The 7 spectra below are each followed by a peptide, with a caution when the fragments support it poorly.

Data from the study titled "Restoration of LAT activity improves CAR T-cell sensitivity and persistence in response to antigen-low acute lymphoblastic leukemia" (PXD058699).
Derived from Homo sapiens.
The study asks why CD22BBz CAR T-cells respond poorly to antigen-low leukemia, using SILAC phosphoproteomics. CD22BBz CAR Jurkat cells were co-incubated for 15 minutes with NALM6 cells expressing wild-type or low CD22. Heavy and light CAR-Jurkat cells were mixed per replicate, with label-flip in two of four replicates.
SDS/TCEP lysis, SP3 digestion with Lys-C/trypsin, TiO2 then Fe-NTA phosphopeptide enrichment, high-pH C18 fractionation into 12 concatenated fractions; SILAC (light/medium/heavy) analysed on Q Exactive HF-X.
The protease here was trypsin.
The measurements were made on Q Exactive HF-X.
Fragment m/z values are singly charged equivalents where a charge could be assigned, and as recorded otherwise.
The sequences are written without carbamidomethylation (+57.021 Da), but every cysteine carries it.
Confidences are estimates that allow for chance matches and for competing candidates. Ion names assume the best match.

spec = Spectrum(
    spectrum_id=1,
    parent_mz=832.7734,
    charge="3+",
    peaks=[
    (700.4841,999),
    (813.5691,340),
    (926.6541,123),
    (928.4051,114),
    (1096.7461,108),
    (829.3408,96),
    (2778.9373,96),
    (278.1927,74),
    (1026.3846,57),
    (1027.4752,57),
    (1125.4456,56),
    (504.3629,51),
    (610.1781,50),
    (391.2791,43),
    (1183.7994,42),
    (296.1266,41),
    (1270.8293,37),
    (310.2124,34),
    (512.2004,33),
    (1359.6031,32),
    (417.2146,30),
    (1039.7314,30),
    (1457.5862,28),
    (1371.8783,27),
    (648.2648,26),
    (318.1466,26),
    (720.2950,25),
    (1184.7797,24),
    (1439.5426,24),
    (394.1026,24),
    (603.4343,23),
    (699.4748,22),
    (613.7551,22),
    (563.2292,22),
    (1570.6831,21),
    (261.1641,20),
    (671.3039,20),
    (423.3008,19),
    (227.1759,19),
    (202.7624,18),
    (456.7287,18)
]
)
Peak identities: y6 700.48; y7 813.57; y8 926.65; b9-H3PO4 928.41; y10 1096.75; b8-H3PO4 829.34; y2 278.19; b9 1026.38; b10-H3PO4 1027.48; b10 1125.45; y4 504.36; b5 610.18; y3 391.28; y11 1183.80; y12 1270.83; int(LPV) 310.21; b5-H3PO4 512.20; b14-H3PO4 1359.60; int(PGYV) 417.21; y9 1039.73; b14 1457.59; y13 1371.88; int(PGY) 318.15; int(ES[Phospho]P) 394.10; y5 603.43; b15 1570.68; y2-NH3 261.16; int(LLPV) 423.30; int(LL) 227.18
Match: SES[Phospho]PEPGYVVTSSGLLLPVLLPR[Label:13C(6)]
Assignment confidence: 50%
Close rivals: S[Phospho]ESPEPGYVVTSSGLLLPVLLPR[Label:13C(6)] (prob. 45%)

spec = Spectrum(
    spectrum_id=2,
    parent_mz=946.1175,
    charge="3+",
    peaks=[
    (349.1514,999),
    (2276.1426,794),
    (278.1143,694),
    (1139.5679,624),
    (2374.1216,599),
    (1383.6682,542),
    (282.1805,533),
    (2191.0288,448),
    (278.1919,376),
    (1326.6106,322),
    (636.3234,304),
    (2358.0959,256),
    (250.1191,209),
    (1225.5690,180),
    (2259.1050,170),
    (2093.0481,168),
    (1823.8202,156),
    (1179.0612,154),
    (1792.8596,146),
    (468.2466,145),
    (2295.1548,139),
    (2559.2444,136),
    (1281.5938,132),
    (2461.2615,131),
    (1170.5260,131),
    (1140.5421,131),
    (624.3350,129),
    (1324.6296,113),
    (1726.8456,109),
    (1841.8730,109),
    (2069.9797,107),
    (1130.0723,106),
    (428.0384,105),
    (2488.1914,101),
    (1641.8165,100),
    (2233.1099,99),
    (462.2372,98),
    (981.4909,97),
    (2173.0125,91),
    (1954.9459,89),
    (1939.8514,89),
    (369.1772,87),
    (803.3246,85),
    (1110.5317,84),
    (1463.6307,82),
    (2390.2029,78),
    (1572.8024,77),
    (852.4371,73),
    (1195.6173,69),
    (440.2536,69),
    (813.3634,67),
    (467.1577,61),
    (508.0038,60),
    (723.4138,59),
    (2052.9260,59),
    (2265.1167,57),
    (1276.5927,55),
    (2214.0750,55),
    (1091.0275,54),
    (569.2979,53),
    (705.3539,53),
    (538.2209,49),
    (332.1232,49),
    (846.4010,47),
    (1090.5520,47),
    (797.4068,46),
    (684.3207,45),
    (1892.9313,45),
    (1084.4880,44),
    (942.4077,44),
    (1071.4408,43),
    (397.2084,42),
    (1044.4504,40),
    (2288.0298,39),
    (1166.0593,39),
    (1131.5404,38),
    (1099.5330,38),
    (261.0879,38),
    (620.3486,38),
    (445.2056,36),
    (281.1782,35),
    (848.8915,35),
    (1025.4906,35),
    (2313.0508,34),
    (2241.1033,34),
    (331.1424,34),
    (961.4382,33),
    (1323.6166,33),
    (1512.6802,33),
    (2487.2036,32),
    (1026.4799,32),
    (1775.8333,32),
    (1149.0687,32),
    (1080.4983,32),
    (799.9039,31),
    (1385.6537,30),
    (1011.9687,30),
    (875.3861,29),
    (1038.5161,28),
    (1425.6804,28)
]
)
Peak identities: b3 349.15; b2 278.11; int(ALP) 282.18; y20 2191.03; y2 278.19; y5 636.32; y22-NH3 2358.10; a2 250.12; y20-H3PO4 2093.05; y22-H2O 2+ 1179.06; y24 2559.24; y24-H3PO4 2461.26; b22-H2O 2+ 1140.54; y23 2488.19; b4 462.24; y20-H2O 2173.01; y6 803.32; y23-H3PO4 2390.20; y23-H3PO4 2+ 1195.62; y10 1276.59; y6-H3PO4 705.35; b3-NH3 332.12; y15 2+ 846.40; y21-H3PO4 2+ 1090.55; y15-H3PO4 2+ 797.41; b2-NH3 261.09; b4-NH3 445.21; b3-H2O 331.14; y17 2+ 961.44; y18 2+ 1011.97
Match: NYALPSPATTEGGSLTPVR[Label:13C(6)]DS[Phospho]PCTPR[Label:13C(6)]
Assignment confidence: 90%
Theoretical neutral mass: 2835.3301 Da | Residues whose order the peaks leave open: N1-Y2, P5-S6, P7-A8, T10-E11, G12-T16, P17-D20, P22-T24, P25-R26

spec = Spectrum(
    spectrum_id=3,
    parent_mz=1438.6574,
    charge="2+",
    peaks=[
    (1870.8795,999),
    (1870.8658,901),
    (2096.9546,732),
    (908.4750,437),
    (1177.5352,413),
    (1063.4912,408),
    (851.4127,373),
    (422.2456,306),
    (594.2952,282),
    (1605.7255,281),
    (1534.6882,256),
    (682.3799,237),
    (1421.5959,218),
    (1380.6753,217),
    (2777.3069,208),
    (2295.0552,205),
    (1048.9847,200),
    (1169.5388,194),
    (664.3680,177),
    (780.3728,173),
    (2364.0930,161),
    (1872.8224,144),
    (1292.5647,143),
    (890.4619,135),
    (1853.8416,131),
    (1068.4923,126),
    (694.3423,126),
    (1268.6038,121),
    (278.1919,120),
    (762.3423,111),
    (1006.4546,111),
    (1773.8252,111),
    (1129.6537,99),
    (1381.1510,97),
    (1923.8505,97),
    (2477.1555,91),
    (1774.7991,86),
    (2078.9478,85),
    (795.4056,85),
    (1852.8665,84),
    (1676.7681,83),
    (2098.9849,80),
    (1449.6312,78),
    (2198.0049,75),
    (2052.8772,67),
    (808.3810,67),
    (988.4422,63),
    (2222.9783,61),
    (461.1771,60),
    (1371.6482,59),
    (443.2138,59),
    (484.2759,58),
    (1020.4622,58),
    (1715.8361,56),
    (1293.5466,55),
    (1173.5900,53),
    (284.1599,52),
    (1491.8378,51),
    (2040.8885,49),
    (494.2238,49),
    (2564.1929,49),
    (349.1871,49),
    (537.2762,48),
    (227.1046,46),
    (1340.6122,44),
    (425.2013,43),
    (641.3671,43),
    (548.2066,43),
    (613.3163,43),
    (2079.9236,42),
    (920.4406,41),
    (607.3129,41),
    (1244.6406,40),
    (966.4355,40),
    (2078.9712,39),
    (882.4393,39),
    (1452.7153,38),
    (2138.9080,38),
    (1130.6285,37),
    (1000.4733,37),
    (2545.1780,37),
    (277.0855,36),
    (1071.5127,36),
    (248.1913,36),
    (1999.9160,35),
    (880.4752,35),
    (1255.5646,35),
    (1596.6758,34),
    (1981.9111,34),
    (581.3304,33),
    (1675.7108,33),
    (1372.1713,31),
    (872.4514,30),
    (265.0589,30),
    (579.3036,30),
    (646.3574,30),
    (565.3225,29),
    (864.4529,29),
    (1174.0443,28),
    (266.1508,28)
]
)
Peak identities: y18 1870.87; b20 2096.95; b9-H3PO4 908.48; y11 1177.54; y10 1063.49; y8 851.41; y4 422.25; y6 594.30; y15 1605.73; y14 1534.69; b7-H3PO4 682.38; y13 1421.60; y22 2295.06; y20 2+ 1048.98; y7 780.37; y23-H3PO4 2364.09; y12 1292.56; y18-NH3 1853.84; y2 278.19; b7-H2O 762.34; b9 1006.45; y17 1773.83; y24-H3PO4 2477.16; b20-H2O 2078.95; y18-H2O 1852.87; y16 1676.77; y21 2198.00; b9-H2O 988.44; b5-H3PO4 484.28; b17-H3PO4 1715.84; b3-H2O 284.16; y25-H3PO4 2564.19; y5 537.28; int(PE) 227.10; int(PTPE) 425.20; b20-NH3 2079.92; b13-H3PO4 1244.64; y9 966.44; y19 2+ 1000.47; y19 1999.92; y19-H2O 1981.91; b6-H3PO4 581.33; int(S[Phospho]P) 265.06; int(PPA) 266.15
Match: ITSIS[Phospho]PTPEPPAALEDNPDAWGDGSPR[Label:13C(6)]
Assignment confidence: 95%
Theoretical neutral mass: 2875.3009 Da | Residues whose order the peaks leave open: I1-S5, G24-S25, P26-R27

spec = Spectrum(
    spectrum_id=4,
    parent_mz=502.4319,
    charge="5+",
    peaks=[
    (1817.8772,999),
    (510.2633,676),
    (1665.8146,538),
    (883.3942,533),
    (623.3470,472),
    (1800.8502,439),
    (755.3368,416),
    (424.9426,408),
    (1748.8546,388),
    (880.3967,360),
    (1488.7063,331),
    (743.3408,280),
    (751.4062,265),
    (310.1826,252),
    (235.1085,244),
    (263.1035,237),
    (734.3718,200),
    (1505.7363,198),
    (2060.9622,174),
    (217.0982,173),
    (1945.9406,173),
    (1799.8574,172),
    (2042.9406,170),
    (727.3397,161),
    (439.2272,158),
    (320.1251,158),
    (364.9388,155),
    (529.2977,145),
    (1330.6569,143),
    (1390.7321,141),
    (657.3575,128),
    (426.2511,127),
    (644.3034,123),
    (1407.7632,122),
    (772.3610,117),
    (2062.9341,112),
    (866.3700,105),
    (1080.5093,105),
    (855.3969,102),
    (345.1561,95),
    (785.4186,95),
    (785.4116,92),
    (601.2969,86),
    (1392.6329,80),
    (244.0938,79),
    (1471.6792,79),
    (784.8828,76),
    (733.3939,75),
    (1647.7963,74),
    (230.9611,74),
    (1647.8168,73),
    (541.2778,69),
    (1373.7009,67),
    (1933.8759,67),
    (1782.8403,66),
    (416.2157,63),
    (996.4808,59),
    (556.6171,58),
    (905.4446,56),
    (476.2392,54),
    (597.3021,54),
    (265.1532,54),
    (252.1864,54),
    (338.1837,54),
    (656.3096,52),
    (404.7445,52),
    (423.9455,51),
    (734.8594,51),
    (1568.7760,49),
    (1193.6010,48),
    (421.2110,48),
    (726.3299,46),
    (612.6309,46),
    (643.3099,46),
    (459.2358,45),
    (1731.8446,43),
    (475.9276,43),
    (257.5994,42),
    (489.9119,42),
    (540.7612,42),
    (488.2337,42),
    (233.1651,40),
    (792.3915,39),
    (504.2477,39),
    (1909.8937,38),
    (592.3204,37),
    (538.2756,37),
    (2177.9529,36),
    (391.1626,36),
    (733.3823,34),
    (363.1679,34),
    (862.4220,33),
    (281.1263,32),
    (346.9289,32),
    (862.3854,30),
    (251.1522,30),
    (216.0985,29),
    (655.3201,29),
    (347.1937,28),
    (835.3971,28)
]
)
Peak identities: y15 1665.81; y16-H2O 1748.85; y8 880.40; y7 743.34; y13 2+ 734.37; int(FDG) 320.13; y12 1330.66; y4 426.25; b7-H3PO4 644.30; y10 1080.51; int(DGA) 244.09; y14 2+ 784.88; y15-H2O 1647.80; y5 541.28; y17 1933.88; y11 2+ 597.30; y2 252.19; int(HLS) 338.18; y6 656.31; y14 1568.78; y11 1193.60; y20 3+ 726.33; y13 3+ 489.91; y10 2+ 540.76; y9-H2O 2+ 488.23; b5 504.25; int(FDGA) 391.16; y7-H2O 2+ 363.17; y8-H2O 862.39
Match: AIFDGAS[Phospho]TPTHHLSLHSDDSSTK[Label:2H(4)]
Assignment confidence: 55%
Close rivals: AIFDGAST[Phospho]PTHHLSLHSDDSSTK[Label:2H(4)] (prob. 45%)

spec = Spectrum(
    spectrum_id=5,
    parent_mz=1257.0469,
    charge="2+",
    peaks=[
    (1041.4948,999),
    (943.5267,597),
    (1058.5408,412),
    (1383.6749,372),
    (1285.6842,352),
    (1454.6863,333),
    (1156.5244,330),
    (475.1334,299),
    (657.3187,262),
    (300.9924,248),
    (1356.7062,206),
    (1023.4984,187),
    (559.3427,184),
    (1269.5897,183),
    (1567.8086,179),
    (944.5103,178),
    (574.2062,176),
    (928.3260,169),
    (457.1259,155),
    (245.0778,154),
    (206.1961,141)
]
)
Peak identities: y8 1041.49; y8-H3PO4 943.53; y9-H3PO4 1058.54; y11 1383.67; y11-H3PO4 1285.68; y12 1454.69; y9 1156.52; b4 475.13; y5 657.32; y12-H3PO4 1356.71; y8-H2O 1023.50; y5-H3PO4 559.34; y10 1269.59; b5 574.21; b8-H2O 928.33; b4-H2O 457.13; b2 245.08
Match: DEDDVDQELANIDPTWIES[Phospho]PK[Label:2H(4)]
Assignment confidence: 90%
Theoretical neutral mass: 2512.0832 Da | Residues whose order the peaks leave open: D1-E2, D6-L9, P14-W16, I17-K21

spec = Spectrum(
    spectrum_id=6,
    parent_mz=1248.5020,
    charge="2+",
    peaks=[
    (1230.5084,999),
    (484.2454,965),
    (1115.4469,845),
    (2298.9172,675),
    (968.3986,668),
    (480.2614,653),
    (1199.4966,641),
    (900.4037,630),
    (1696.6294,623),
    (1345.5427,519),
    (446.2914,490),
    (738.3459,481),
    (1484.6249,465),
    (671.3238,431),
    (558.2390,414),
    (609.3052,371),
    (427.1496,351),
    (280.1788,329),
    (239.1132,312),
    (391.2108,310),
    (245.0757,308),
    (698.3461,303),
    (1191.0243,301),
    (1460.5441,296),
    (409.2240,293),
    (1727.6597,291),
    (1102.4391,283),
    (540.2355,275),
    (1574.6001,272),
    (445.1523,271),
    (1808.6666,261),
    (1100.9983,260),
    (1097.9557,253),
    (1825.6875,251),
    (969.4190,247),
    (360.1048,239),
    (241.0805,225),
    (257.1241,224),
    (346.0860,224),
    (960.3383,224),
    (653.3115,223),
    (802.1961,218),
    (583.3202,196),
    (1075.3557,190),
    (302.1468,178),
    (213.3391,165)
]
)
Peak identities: y11 1230.51; y4 484.25; precursor-H3PO4 2+ 1199.50; y8 900.40; y15 1696.63; y14-H3PO4 1484.62; b6 671.32; b5 558.24; b4-H2O 427.15; int(ED) 245.08; y6 698.35; b5-H2O 540.24; b4 445.15; y16-NH3 1808.67; y16 1825.69; b2-H2O 241.08; b6-H2O 653.31; y5 583.32
Match: EEDALLENGS[Phospho]QSNESDDVSTDR[Label:13C(6)]
Assignment confidence: 80%
Close rivals: EEDALLENGSQS[Phospho]NESDDVSTDR[Label:13C(6)] (prob. 5%)

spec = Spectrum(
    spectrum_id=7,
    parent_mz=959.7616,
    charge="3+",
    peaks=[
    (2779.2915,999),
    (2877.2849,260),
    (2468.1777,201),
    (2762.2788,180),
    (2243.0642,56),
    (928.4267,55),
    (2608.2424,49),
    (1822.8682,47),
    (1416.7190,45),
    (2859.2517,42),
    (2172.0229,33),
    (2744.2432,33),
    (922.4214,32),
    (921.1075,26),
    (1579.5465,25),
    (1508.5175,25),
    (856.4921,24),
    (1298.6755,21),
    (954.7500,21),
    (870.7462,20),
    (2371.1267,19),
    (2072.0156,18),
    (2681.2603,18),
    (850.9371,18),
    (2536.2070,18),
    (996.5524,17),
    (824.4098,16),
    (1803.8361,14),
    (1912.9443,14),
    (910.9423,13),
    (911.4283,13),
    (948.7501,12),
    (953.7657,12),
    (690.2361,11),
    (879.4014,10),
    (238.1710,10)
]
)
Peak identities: precursor 2877.28; y23 2468.18; y20 2243.06; y25-H3PO4 2608.24; y12 1416.72; y19 2172.02; y7 856.49; y22 2371.13; precursor-H2O 3+ 953.77
Match: GNAS[Phospho]PGAATHDSLSDYGPQDSR[Label:13C(6)]PTPMR[Label:13C(6)]
Assignment confidence: 90%
Theoretical neutral mass: 2876.2588 Da | Residues whose order the peaks leave open: G1-S4, G6-A7, T9-D15, Y16-D20, S21-R27